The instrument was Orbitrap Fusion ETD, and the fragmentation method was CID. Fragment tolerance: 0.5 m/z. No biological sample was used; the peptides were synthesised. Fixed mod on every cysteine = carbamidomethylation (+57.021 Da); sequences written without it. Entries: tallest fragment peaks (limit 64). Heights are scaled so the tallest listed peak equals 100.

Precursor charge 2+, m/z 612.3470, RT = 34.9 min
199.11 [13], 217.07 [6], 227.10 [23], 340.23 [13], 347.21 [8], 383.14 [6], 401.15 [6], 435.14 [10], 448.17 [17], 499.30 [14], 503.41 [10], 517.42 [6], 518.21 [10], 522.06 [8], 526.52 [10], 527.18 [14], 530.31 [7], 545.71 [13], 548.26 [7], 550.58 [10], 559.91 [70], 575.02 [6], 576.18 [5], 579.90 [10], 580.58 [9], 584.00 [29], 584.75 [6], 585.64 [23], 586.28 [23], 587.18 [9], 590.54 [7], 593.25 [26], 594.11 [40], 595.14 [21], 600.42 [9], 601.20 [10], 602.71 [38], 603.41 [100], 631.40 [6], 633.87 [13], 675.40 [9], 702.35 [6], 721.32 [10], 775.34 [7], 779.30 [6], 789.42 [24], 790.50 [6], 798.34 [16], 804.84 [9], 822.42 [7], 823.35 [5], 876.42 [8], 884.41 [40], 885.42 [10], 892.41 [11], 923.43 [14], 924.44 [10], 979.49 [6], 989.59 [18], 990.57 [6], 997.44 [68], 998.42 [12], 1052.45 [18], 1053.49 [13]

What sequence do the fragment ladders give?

The precursor at m/z 612.3470 with charge 2+ has a neutral mass of 1222.679 Da.

Beginning at water plus a proton (19.018), read the y ions from the C-terminus:
y 435.14: +416.12 = a stretch of undetermined residues
y 522.06: +86.92 = S
y 593.25: +71.19 = A
y 721.32: +128.07 = K/Q
y 884.41: +163.09 = Y
y 997.44: +113.03 = L/I
From the final y ion to the whole peptide (MH+): 226.25 = a gap (could be E + P, or L/I + L/I, in either order)

The b ions, taken from the N-terminus, build up from a proton (1.007):
b2 227.10: +226.09 = a gap (could be E + P, or L/I + L/I, in either order)
b3 340.23: +113.13 = L/I
b4 503.41: +163.18 = Y
b5 631.40: +127.99 = K/Q
b6 702.35: +70.95 = A
b7 789.42: +87.07 = S
b8 876.42: +87.00 = S
b9 989.59: +113.17 = L/I
Difference between MH+ less water and the last b ion: 216.09 = a gap (could be D + T, or E + S, in either order)

These steps get as far as <gap 226.09>LY(K/Q)ASSL<gap 216.09>, leaving the gaps open. Leu and Ile weigh the same, so both are written L.

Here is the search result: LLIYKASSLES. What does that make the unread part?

LL accounts for the 226.09 gap (calc. 226.168).
ES accounts for the 216.09 gap (calc. 216.075).
Calculated mass 1222.681 Da; observed 1222.679 Da.

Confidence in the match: 0.99
Annotation:
435.14  y4+
522.06  y5+
593.25  y6+
721.32  y7+
884.41  y8+
997.44  y9+
499.30  y9++
227.10  b2+
340.23  b3+
503.41  b4+
631.40  b5+
702.35  b6+
789.42  b7+
876.42  b8+
989.59  b9+
559.91  b10++
217.07  y2-H2O+
979.49  y9-H2O+
199.11  a2+
603.41  prec-H2O++
790.50  b7+ isotope
885.42  y8+ isotope
990.57  b9+ isotope
998.42  y9+ isotope